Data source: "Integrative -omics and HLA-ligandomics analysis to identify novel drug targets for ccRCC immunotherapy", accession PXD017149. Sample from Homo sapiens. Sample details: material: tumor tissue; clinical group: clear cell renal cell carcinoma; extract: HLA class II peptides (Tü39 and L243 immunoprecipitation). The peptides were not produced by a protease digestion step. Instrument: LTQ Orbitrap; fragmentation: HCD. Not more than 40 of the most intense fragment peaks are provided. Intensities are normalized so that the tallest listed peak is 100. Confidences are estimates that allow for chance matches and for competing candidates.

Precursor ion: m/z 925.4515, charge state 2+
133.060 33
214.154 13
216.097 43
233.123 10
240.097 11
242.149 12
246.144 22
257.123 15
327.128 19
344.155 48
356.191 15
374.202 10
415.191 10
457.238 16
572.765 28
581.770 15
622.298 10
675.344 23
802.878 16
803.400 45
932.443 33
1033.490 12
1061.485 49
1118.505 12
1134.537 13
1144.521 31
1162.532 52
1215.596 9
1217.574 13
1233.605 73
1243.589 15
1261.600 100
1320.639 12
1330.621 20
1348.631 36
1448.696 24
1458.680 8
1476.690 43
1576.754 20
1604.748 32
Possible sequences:
1. EERFLQEETVSQQIN, firm, 99%
Modifications: none | Molecular formula: C78H124N22O30 | Precursor mass error: +1.7 ppm | Intensity explained: 93% | Bond coverage: 11 of 14 | From protein: Olfactomedin-like protein 2B (OLFML2B, Q68BL8) | Residues the ladder does not order: E1-R3, F4-L5
Assignments:
| m/z | ion |
|---|---|
| 1261.60 | b10 |
| 1233.61 | a10 |
| 1162.53 | b9 |
| 1061.49 | b8 |
| 344.16 | int(SQQ) |
| 803.40 | b6 |
| 216.10 | int(SQ) |
| 1476.69 | b12 |
| 1348.63 | b11 |
| 133.06 | y1 |
| 932.44 | b7 |
| 1604.75 | b13 |
| 1144.52 | b9-18 |
| 572.77 | b9-18(2+) |
| 1448.70 | a12 |
| 675.34 | b5 |
| 246.14 | y2 |
| 1576.75 | a13 |
| 1330.62 | b11-18 |
| 802.88 | b13(2+) |
| 457.24 | int(SQQI) |
| 1243.59 | b10-18 |
| 257.12 | int(QQ) |
| 356.19 | y3-18 |
| 581.77 | b9(2+) |
| 1134.54 | a9 |
| 214.15 | int(LQ-28) |
| 1033.49 | a8 |
| 1320.64 | a11 |
| 242.15 | int(LQ) |
| 622.30 | b10-18(2+) |
| 415.19 | b3 |
| 374.20 | y3 |
| 1458.68 | b12-18 |